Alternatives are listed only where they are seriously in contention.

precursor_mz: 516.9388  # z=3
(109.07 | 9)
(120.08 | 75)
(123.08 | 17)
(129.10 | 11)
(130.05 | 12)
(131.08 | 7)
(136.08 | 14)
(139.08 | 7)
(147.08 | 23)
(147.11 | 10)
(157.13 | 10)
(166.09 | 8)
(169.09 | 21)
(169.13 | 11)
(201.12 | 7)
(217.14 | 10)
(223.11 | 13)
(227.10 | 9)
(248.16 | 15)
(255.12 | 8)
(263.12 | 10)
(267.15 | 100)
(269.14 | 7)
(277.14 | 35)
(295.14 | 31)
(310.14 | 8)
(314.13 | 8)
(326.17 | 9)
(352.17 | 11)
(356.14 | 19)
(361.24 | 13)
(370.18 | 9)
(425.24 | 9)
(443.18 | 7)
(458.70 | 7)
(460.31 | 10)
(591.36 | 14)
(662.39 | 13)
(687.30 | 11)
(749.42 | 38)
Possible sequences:
1. IMSPEEISAMVLTK - confident
Elemental formula: C67H117N15O22S2
Calculated monoisotopic mass: 1547.7939 Da
Explained intensity: 27%
Bond coverage: 8 of 13
Source protein: Bip (GL50803_0017121, A0A644F4P9)
Organism: Giardia intestinalis
Neutral mass: 1547.795 Da
Order taken from the database: I1-E6
Matched peaks: 129.10 = y1-H2O; 147.11 = y1; 217.14 = a2; 248.16 = y2; 314.13 = int(SPE); 356.14 = int(PEE); 361.24 = y3; 443.18 = int(SPEE); 460.31 = y4; 591.36 = y5; 662.39 = y6; 687.30 = b6; 749.42 = y7

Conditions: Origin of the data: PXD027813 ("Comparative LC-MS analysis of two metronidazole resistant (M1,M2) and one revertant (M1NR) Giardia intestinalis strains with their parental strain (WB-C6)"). The biological material was derived from Giardia lamblia ATCC 50803. Recorded for this sample: material: trophozoite cells; medium: TYI-S-33; strain: WB-C6; genotype: parental, metronidazole sensitive. Protein cleavage by trypsin. Instrument and fragmentation method: Q Exactive Plus, HCD.